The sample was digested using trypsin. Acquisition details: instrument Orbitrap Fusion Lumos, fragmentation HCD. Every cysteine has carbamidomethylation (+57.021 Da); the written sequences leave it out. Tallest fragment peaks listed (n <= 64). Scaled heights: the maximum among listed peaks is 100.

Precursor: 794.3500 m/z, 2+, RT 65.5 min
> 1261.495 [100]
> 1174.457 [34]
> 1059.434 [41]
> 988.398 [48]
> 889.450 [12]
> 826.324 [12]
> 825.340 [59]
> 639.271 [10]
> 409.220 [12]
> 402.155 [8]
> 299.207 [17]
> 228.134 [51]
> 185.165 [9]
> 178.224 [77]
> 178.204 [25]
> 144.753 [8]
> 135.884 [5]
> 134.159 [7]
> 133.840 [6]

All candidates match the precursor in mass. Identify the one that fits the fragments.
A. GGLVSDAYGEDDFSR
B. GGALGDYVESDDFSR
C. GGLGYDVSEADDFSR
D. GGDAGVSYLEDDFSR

Best fit: A
A count of matched b and y ions gives 8 for A, 2 for B, 3 for C and 2 for D.

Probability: 0.99
Fragment assignments:
mz,ion
409.220,y3+
639.271,y5+
825.340,y7+
988.398,y8+
1059.434,y9+
1174.457,y10+
1261.495,y11+
228.134,b3+